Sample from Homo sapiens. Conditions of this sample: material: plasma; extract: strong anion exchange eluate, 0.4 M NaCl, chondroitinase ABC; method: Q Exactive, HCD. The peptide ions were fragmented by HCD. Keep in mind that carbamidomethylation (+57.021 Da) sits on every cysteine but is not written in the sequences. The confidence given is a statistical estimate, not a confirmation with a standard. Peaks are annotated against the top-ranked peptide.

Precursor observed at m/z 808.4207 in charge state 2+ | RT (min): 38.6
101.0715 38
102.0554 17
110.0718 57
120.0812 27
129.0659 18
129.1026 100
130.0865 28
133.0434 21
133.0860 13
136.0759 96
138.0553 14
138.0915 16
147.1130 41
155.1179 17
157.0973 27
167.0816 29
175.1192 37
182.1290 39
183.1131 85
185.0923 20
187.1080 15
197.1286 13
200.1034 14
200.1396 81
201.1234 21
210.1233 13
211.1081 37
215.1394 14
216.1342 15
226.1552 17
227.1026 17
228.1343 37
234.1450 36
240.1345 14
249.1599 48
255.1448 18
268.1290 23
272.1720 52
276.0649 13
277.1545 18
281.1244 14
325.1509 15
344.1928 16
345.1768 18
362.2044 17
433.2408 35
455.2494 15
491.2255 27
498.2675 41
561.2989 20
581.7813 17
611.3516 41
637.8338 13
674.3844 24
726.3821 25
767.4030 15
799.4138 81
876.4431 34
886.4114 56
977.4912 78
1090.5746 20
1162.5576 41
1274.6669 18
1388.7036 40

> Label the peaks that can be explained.
147.1130 [y1 +K], 234.1450 [y2 +S], 362.2044 [y3 +Q], 433.2408 [y4 +A], 561.2989 [y5 +Q], 674.3844 [y6 +L], 876.4431 [y8 +SD], 977.4912 [y9 +T], 1090.5746 [y10 +L], 1274.6669 [y12 +PS], 637.8338 [y12 2+], 1388.7036 [y14 +GG], 228.1343 [b2 +QV], 129.1026 [y1-H2O], 130.0865 [y1-NH3], 216.1342 [y2-H2O], 344.1928 [y3-H2O], 345.1768 [y3-NH3], 210.1233 [b2-H2O], 211.1081 [b2-NH3], 268.1290 [b3-NH3], 325.1509 [b4-NH3], 101.0715 [a1], 200.1396 [a2], 799.4138 [precursor-H2O 2+]

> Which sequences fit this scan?
QVGGPSLTSDLQAQSK [very strong]

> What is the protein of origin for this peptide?
Vitronectin (VTN, P04004), residues 92 to 107.

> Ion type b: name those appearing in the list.
b2.

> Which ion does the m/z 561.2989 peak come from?
The peak at m/z 561.2989 is the ion y5, which here means the last 5 residues (QAQSK), charge 1+.

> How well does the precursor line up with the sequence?
The computed m/z is 808.4179; the error is therefore +3.4 ppm.